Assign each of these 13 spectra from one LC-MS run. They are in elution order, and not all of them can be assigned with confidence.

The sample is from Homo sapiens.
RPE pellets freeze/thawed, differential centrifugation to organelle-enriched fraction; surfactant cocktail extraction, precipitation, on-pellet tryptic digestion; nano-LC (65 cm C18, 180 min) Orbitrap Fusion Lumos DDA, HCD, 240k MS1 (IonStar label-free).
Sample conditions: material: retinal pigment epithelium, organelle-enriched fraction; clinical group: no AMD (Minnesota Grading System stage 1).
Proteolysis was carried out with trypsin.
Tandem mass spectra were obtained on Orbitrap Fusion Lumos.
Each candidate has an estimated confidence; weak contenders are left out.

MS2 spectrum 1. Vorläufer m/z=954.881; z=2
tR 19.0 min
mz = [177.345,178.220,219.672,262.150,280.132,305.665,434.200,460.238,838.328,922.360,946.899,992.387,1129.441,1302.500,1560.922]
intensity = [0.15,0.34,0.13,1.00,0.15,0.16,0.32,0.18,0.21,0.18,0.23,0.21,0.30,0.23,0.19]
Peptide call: YAASNTGDHADEQDGDSR
Estimated confidence: 60%
Ions assigned:
262.150 y2+ +SR
434.200 y4+ +GD
992.387 y9+
1129.441 y10+ +H

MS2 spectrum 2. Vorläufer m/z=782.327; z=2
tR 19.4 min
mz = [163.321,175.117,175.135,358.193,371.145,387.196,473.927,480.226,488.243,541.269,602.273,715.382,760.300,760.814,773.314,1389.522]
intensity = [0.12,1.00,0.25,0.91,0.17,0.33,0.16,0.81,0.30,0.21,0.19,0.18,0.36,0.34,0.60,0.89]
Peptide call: GSSEEDEDARTPDR
Estimated confidence: 90%
Modified residues: none
Molecular formula: C59H94N20O30
Theoretical neutral mass: 1562.6445 Da
Ions assigned:
175.117 y1+ +R
387.196 y3+ +PD
488.243 y4+ +T
715.382 y6+ +AR
480.226 y8++ +ED
1389.522 b13+
773.314 prec-H2O++

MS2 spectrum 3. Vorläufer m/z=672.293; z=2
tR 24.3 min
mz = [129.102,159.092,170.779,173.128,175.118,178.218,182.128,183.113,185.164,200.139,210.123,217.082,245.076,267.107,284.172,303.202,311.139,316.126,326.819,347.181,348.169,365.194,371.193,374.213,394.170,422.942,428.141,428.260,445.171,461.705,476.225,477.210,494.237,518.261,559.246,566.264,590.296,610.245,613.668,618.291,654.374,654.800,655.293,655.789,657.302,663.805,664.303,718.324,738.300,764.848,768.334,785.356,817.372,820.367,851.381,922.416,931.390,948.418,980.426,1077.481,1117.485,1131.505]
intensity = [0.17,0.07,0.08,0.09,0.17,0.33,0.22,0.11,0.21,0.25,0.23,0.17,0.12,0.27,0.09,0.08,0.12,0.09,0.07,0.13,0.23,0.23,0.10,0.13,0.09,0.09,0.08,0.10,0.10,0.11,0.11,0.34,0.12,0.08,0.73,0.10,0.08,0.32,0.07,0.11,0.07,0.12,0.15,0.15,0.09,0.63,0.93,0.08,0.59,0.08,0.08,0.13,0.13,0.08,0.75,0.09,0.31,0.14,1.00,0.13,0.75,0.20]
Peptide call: [-17.0265]-QVH[+15.9949]EIQSC[+57.0215]MGR
Estimated confidence: 55%
Other possibilities: [-17.0265]-QVHEIQSC[+57.0215]M[+15.9949]GR, probability 40%
Ions assigned (best match):
175.118 y1+ +R
610.245 y5+
738.300 y6+ +Q
851.381 y7+ +I
980.426 y8+ +E
183.113 a2+
371.193 int(EIQ)

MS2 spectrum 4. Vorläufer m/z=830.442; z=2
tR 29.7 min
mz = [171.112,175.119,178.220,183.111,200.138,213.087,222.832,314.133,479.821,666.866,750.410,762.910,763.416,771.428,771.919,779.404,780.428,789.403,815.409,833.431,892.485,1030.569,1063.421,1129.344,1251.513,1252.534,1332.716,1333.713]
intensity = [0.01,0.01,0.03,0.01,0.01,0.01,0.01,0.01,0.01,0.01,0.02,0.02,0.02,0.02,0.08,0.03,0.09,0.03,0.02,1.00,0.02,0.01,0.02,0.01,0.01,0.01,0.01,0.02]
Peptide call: not identified

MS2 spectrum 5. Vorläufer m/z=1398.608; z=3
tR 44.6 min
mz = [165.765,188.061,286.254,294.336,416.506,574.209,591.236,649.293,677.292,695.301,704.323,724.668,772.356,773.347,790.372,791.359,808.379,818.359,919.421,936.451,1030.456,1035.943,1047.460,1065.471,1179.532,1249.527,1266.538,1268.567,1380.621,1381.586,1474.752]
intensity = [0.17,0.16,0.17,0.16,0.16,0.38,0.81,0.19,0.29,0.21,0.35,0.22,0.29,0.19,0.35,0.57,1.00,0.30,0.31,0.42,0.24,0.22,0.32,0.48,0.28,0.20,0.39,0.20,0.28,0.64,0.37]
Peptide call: no confident match

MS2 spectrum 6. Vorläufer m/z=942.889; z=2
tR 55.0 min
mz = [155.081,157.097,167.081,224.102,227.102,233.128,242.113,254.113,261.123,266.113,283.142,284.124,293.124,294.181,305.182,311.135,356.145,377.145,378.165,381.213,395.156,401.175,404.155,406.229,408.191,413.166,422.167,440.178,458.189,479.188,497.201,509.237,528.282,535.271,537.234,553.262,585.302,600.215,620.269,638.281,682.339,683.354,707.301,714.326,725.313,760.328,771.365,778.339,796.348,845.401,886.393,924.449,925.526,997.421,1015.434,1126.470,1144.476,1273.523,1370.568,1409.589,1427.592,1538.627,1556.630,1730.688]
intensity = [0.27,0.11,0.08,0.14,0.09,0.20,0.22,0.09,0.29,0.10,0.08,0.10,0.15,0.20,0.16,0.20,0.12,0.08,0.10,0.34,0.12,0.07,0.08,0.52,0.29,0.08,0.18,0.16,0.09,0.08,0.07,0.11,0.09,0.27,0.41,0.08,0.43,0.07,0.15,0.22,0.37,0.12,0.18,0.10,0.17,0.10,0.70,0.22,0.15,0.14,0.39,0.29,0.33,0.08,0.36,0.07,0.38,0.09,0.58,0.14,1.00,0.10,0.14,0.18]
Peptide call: GPSSEGPEEEDGEGFSFK
Estimated confidence: 99%
Modified residues: none
Molecular formula: C80H113N19O34
Theoretical neutral mass: 1883.7697 Da
Ions assigned:
294.181 y2+ +FK
381.213 y3+ +S
528.282 y4+ +F
585.302 y5+ +G
771.365 y7+ +GE
886.393 y8+ +D
1015.434 y9+ +E
1144.476 y10+ +E
1273.523 y11+ +E
1370.568 y12+ +P
1427.592 y13+ +G
1556.630 y14+ +E
1730.688 y16+ +SS
155.081 b2+ +GP
242.113 b3+ +S
458.189 b5+ +SE
997.421 y9-H2O+
1126.470 y10-H2O+
1409.589 y13-H2O+
1538.627 y14-H2O+
224.102 b3-H2O+
311.135 b4-H2O+
440.178 b5-H2O+
497.201 b6-H2O+
227.102 int(PE)
266.113 int(EGP-H2O)
284.124 int(EGP)
356.145 int(PEE)
413.166 int(EGPE)
600.215 int(PEEED)

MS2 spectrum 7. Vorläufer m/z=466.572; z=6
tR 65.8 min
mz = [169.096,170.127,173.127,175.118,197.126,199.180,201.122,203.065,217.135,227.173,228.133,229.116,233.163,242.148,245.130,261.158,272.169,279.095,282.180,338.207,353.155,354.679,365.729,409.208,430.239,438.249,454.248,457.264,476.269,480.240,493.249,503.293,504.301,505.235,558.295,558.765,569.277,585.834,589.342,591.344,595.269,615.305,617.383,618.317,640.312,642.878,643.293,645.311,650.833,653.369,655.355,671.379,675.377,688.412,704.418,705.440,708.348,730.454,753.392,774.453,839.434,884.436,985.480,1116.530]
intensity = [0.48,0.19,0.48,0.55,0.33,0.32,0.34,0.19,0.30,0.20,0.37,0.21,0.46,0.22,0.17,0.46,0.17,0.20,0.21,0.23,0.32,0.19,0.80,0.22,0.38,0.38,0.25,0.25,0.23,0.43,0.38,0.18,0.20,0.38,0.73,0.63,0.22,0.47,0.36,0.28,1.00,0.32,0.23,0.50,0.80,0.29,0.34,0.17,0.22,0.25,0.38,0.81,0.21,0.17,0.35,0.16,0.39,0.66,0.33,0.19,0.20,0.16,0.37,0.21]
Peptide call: unknown

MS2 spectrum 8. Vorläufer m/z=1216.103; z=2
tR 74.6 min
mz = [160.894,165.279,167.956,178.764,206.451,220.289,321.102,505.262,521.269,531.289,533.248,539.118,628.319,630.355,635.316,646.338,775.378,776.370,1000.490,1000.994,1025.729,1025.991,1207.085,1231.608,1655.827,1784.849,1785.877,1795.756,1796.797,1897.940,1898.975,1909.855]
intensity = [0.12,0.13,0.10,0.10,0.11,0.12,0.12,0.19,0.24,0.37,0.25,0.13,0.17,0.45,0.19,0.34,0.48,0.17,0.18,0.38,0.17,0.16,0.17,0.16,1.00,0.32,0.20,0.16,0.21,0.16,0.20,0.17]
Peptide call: unidentified
A peptide near this m/z would explain some peaks: FTFHLEPQAQATQVSDVPATSR [z=2] - y5+ 531.289, b4+ 533.248, y6+ 630.355, b5+ 646.338, b6+ 775.378, b8+ 1000.490, y16+ 1655.827

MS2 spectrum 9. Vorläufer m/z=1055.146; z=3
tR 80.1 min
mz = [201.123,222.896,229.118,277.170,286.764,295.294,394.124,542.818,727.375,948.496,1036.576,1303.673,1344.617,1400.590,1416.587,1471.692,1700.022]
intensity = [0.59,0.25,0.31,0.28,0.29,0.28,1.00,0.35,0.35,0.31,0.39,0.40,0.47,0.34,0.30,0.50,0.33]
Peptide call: unidentified

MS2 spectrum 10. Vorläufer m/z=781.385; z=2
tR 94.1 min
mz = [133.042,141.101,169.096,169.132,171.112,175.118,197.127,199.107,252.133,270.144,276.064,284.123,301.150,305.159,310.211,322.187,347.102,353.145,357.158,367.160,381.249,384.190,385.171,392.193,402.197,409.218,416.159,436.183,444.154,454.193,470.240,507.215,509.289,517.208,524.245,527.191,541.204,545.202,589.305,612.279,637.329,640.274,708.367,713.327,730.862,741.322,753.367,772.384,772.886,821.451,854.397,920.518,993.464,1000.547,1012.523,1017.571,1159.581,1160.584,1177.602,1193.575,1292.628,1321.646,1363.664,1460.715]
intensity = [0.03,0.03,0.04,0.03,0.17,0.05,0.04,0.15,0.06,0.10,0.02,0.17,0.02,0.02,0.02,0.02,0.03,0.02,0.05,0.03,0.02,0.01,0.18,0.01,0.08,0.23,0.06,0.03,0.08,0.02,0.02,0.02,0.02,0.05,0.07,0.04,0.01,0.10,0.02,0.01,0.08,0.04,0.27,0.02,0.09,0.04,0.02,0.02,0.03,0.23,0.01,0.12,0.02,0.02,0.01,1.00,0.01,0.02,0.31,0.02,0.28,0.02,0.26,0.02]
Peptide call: TPADC[+57.0215]PVIAIDSFR
Estimated confidence: 99%
Modified residues: carbamidomethylation on C5
Molecular formula: C68H108N18O22S
Theoretical neutral mass: 1560.7606 Da
Ions assigned:
175.118 y1+ +R
322.187 y2+ +F
409.218 y3+ +S
524.245 y4+ +D
637.329 y5+ +I
708.367 y6+ +A
821.451 y7+ +I
920.518 y8+ +V
1017.571 y9+ +P
509.289 y9++
1177.602 y10+ +C[+57.0215]
589.305 y10++
1292.628 y11+ +D
1363.664 y12+ +A
1460.715 y13+ +P
730.862 y13++
199.107 b2+ +TP
270.144 b3+ +A
385.171 b4+ +D
545.202 b5+ +C[+57.0215]
741.322 b7+ +PV
305.159 y2-NH3+
392.193 y3-NH3+
507.215 y4-NH3+
1000.547 y9-NH3+
1159.581 y10-H2O+
1160.584 y10-NH3+
252.133 b3-H2O+
367.160 b4-H2O+
527.191 b5-H2O+
171.112 a2+
517.208 a5+
713.327 a7+
772.384 prec-H2O++
141.101 int(PA-CO)
169.096 int(PA)
169.132 int(PV-CO)
197.127 int(PV)
276.064 int(DC[+57.0215])
284.123 int(PAD)
310.211 int(PVI)
347.102 int(ADC[+57.0215])
357.158 int(C[+57.0215]PV)
381.249 int(PVIA)
444.154 int(PADC[+57.0215])
470.240 int(C[+57.0215]PVI)
541.204 int(PADC[+57.0215]P)
640.274 int(PADC[+57.0215]PV)
133.042 Imm-C(cam)
772.886 prec-H2O++ 13C

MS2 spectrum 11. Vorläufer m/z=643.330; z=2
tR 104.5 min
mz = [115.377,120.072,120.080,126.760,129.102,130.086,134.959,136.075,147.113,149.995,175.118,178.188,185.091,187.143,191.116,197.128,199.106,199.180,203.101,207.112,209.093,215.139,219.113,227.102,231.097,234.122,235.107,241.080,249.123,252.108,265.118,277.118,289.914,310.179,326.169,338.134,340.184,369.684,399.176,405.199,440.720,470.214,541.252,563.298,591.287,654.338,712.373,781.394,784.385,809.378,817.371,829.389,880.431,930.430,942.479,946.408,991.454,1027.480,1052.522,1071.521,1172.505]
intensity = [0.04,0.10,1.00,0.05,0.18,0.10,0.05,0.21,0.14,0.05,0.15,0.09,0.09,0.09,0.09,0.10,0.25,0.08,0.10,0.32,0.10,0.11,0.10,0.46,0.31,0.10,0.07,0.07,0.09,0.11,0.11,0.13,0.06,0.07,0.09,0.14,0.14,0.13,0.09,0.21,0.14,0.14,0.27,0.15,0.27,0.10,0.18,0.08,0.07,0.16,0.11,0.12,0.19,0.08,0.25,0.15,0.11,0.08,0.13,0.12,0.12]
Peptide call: no peptide assigned

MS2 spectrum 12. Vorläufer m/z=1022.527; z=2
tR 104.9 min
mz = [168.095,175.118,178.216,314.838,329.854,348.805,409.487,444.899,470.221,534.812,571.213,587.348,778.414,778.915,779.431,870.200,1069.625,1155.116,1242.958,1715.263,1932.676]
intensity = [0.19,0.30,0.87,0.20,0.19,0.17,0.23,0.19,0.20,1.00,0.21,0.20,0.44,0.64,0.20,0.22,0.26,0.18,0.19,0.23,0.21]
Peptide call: no peptide assigned

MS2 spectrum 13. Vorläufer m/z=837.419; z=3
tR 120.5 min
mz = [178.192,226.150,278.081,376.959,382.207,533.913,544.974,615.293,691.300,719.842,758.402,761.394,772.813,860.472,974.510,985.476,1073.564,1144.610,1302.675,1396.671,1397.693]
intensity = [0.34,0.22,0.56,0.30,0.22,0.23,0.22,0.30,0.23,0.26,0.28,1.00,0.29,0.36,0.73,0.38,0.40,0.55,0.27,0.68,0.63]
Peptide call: EKLEDPDPGVQSAAVNVIC[+57.0215]ELAR
Estimated confidence: 90%
Modified residues: carbamidomethylation on C19
Molecular formula: C106H176N30O38S
Theoretical neutral mass: 2509.2483 Da
Ions assigned:
761.394 y6+
860.472 y7+ +V
974.510 y8+ +N
1073.564 y9+ +V
1144.610 y10+ +A
1302.675 y12+ +SA
615.293 b5+
382.207 int(PGVQ)